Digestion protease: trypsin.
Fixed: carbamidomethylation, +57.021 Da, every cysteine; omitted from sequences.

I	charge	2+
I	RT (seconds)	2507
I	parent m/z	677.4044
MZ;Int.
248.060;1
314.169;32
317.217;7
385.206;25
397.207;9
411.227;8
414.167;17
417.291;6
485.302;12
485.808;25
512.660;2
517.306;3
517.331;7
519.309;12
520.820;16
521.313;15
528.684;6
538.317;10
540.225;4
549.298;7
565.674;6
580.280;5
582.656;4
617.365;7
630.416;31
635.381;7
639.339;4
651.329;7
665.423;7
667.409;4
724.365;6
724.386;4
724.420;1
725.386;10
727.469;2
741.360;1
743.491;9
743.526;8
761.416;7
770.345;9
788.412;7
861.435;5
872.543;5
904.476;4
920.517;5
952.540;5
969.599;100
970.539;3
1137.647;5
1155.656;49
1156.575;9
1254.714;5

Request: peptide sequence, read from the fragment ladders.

The 2+ precursor at m/z 677.4044 corresponds to a neutral mass of 1352.794 Da.

Beginning at water plus a proton (19.018), read the y ions from the C-terminus:
y ion 317.217: +298.199 = an unassigned stretch
y ion 517.331: +200.114 = a gap that could be L/I + S, or T + V
y ion 630.416: +113.085 = L/I
y ion 743.491: +113.075 = L/I
y ion 872.543: +129.052 = E
y ion 969.599: +97.056 = P
y ion 1155.656: +186.057 = a gap that could be A + D, or E + G
y ion 1254.714: +99.058 = V
Taking the last y ion from MH+ leaves 99.09 = V

Series: b; read from: N-terminus; start: a proton (1.007):
b ion 314.169: +313.162 = an unassigned stretch
b ion 385.206: +71.037 = A
b ion 724.386: +339.180 = an unassigned stretch

Given the precursor mass, the b ion at 314.169 and the y ion at 1155.656 break bonds that are 115.02 apart: D

Result: VVDAPELL{200.114}{298.199}, incomplete where a mass is shown. L = Leu or Ile.

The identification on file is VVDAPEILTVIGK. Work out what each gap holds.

200.114 Da is TV, whose residues add up to 200.116.
298.199 Da is IGK, whose residues add up to 298.200.
Peptide mass: 1352.792 Da (calculated).

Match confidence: 99%
Assignments: b3 (314.17), y3 (317.22), b4 (385.21), y9^2 (485.30), y5 (517.33), y10^2 (520.82), y6 (630.42), b7 (724.39), y7 (743.49), y8 (872.54), b9-H2O (920.52), y9 (969.60), y11-H2O (1137.65), y11 (1155.66), y12 (1254.71)